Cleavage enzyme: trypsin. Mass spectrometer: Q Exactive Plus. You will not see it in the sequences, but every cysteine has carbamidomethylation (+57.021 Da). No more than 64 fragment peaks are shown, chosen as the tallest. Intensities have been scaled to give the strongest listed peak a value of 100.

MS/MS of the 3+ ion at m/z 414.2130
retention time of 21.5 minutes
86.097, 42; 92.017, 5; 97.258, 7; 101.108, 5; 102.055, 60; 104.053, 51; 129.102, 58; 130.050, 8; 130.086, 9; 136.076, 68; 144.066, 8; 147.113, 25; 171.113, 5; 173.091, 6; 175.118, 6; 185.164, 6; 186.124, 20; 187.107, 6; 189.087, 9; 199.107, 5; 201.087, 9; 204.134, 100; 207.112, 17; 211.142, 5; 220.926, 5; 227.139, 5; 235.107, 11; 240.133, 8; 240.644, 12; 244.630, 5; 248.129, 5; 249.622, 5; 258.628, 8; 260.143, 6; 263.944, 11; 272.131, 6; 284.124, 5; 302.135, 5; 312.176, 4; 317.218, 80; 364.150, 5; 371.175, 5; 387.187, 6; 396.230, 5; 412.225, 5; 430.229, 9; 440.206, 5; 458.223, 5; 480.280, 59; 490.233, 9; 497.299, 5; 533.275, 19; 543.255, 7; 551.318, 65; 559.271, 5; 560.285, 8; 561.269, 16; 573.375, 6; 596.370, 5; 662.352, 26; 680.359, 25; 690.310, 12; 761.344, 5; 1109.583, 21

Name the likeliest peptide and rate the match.
1. MKETAEAYLGK - firm

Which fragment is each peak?
147.11 [y1] | 204.13 [y2] | 317.22 [y3] | 480.28 [y4] | 240.64 [y4++] | 551.32 [y5] | 680.36 [y6] | 1109.58 [y10] | 260.14 [b2] | 490.23 [b4] | 561.27 [b5] | 690.31 [b6] | 761.34 [b7] | 129.10 [y1-H2O] | 130.09 [y1-NH3] | 186.12 [y2-H2O] | 187.11 [y2-NH3] | 662.35 [y6-H2O] | 371.18 [b3-H2O] | 543.26 [b5-H2O] | 272.13 [b5-H2O++] | 533.28 [a5] | 171.11 [LG internal] | 173.09 [TA internal] | 201.09 [AE internal] | 207.11 [AY-CO internal] | 235.11 [AY internal] | 284.12 [ETA-H2O internal] | 302.14 [ETA internal] | 364.15 [EAY internal] | 430.23 [KETA internal] | 86.10 [imm L/I] | 101.11 [imm K] | 102.06 [imm E] | 104.05 [imm M] | 136.08 [imm Y]

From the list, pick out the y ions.
y1, y2, y3, y4, y5, y6 and y10.

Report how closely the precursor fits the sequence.
The error is +0.2 ppm relative to the theoretical m/z of 414.2129.

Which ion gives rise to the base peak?
The ion y2 gives the peak at m/z 204.134; it corresponds to the last 2 residues (GK), charge 1+.

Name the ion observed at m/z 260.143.
That's b2 at m/z 260.143, in other words the first 2 residues (MK), charge 1+.